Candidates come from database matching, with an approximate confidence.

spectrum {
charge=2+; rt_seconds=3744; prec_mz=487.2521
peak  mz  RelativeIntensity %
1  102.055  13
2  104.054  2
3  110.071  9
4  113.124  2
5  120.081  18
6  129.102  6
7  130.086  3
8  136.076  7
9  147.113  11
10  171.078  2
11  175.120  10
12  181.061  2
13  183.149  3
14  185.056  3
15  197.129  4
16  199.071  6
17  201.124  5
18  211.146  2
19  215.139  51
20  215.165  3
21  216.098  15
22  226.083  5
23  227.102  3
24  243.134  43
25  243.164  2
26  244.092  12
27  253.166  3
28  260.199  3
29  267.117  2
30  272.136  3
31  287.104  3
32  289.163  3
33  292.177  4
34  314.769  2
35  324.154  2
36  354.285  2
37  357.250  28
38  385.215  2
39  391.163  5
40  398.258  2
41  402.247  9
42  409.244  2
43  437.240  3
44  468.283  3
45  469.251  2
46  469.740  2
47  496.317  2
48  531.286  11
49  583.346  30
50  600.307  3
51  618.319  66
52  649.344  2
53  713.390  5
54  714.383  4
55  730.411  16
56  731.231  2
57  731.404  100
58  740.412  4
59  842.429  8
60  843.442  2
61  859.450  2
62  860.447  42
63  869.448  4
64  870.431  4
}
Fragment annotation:
mz,ion
102.055,E immonium
120.081,F immonium
129.102,y1-H2O
130.086,y1-NH3
147.113,y1
216.098,a2
226.083,b2-H2O
244.092,b2
260.199,y2
292.177,y5(2+)
324.154,int PEP
357.250,y3
391.163,b3
437.240,int PEPI
468.283,y4-H2O
583.346,y5
713.390,y6-NH3
730.411,y6
842.429,y7-NH3
859.450,y7
Likeliest peptide: NEFPEPIK
Chance of being right: 99%
Alternatives: none close
Modified residues: none
Elemental formula: C45H68N10O14
Bond coverage: 6 of 7
Protein's organism: Mus musculus

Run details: Species: Mus musculus. Proteolysis was carried out with trypsin. The instrument was Orbitrap Exploris 480, and the fragmentation method was HCD.